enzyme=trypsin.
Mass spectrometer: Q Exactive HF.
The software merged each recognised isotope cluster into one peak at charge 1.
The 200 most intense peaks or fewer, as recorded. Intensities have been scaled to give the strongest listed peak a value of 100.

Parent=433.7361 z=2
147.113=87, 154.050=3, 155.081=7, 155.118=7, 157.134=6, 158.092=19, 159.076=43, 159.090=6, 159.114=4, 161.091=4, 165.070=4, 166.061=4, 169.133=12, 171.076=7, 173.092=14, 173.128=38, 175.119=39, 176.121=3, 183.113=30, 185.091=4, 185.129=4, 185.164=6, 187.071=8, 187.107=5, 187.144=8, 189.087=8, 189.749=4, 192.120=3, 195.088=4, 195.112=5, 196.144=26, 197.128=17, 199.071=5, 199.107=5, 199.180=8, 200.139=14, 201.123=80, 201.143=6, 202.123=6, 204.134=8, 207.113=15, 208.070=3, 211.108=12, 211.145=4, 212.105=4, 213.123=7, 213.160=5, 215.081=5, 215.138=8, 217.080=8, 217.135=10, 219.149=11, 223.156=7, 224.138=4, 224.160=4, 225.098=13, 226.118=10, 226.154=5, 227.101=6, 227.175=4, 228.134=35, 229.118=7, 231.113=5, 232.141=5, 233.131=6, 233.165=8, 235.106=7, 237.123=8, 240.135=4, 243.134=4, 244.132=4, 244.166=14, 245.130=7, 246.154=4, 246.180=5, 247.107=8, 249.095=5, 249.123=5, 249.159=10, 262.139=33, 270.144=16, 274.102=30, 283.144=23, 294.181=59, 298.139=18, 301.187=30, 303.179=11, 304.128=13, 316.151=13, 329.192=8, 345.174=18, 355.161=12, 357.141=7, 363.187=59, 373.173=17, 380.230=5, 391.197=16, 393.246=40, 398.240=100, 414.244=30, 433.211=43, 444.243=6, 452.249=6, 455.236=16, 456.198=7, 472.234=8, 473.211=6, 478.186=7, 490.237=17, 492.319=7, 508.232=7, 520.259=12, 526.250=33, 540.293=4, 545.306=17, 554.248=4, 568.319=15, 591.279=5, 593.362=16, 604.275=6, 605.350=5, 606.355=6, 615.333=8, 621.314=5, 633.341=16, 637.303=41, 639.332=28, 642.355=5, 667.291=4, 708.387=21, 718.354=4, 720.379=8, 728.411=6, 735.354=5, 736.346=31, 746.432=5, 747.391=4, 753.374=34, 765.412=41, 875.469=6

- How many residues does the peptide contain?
  Residue count: 8.

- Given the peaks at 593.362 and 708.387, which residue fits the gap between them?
  Gap: 115.025 | Match: aspartate (D) | Residue mass: 115.027

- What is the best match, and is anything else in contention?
  TGDTVVFK
Certainty: 0.99
Other possibilities: none found

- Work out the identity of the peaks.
  y1 = 147.113, y2 = 294.181, y3 = 393.246, y4 = 492.319, y5 = 593.362, y6 = 708.387, y7 = 765.412, b2 = 159.076, b3 = 274.102, y7-H2O = 747.391, b4-H2O = 357.141, DTV-H2O internal = 298.139, DTV internal = 316.151, GDTV internal = 373.173